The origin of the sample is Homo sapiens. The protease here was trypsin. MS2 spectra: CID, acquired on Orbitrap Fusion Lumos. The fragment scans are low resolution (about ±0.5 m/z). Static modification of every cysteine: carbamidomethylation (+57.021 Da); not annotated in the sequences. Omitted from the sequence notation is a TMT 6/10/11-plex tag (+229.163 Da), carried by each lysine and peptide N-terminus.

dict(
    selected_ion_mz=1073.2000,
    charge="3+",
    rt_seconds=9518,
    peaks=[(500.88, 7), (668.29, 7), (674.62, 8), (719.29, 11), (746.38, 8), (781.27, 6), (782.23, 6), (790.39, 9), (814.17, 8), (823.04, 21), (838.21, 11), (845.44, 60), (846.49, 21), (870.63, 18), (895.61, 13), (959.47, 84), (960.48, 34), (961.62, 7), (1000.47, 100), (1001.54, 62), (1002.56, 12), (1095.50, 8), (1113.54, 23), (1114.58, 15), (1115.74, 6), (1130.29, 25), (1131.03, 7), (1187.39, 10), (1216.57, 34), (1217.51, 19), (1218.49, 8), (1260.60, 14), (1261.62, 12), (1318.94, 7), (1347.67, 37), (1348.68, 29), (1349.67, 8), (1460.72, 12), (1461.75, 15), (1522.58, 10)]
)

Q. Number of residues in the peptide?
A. Length: 26 residues.

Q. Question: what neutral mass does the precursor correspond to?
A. 3216.578 Da, where the mass equals 3 times (m/z − 1.00728).

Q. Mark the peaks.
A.
y8 1000.47
b7 959.47
b6 845.44
y11 1347.67
b9 1216.57
b7 iso1 960.48
y11 iso1 1348.68
y19++ 1130.29
y9 1113.54
b13++ 823.04
b6 iso1 846.49
b9 iso1 1217.51
b14-H2O++ 870.63
y9 iso1 1114.58
y10 1260.60
y15++ 895.61
y10 iso1 1261.62
y12 1460.72
y14++ 838.21
y5 719.29
b25++ 1522.58
y20++ 1187.39
y6 790.39
b5 746.38
y11++ 674.62
y9-H2O 1095.50
b22++ 1318.94
y8++ 500.88
y17+++ 668.29

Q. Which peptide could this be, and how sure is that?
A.
  ATENTVNPCPDDTLISFLPLAHMFER - near certain, 99%

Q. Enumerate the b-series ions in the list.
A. b5, b6, b7, b9, b13, b22 and b25.